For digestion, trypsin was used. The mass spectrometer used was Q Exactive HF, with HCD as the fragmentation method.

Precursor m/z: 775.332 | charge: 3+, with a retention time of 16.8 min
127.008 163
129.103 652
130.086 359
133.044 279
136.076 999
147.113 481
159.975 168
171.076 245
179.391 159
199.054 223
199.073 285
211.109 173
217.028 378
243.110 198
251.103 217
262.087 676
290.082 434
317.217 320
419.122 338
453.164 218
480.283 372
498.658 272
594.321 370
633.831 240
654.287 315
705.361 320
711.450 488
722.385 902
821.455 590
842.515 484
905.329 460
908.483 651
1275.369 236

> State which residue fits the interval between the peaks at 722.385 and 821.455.
The peaks are 99.070 apart, matching valine (V) with residue mass 99.068.

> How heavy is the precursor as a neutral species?
2322.974 Da. Working: subtract the proton mass 1.00728 from the m/z, then multiply by 3.

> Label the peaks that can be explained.
136.076 = imm Y; 722.385 = y6; 262.087 = a2; 129.103 = y1-H2O; 908.483 = y8; 821.455 = y7; 147.113 = y1; 905.329 = b7; 290.082 = b2; 480.283 = y4; 594.321 = y5; 130.086 = y1-NH3; 419.122 = b3; 705.361 = y6-NH3; 317.217 = y3; 133.044 = a1; 453.164 = b7²⁺; 251.103 = internal-YS; 243.110 = internal-QN

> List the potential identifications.
C(+57.02)EENKEDYSNM(+15.99)SVQNYGIK (very strong)

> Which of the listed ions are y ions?
y1, y3, y4, y5, y6, y7 and y8.

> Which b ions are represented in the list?
b2, b3 and b7.

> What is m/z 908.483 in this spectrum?
At m/z 908.483: y8, corresponding to the last 8 residues (SVQNYGIK), charge 1+.

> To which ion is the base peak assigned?
The signal at m/z 136.076 corresponds to imm Y, namely the immonium ion of tyrosine.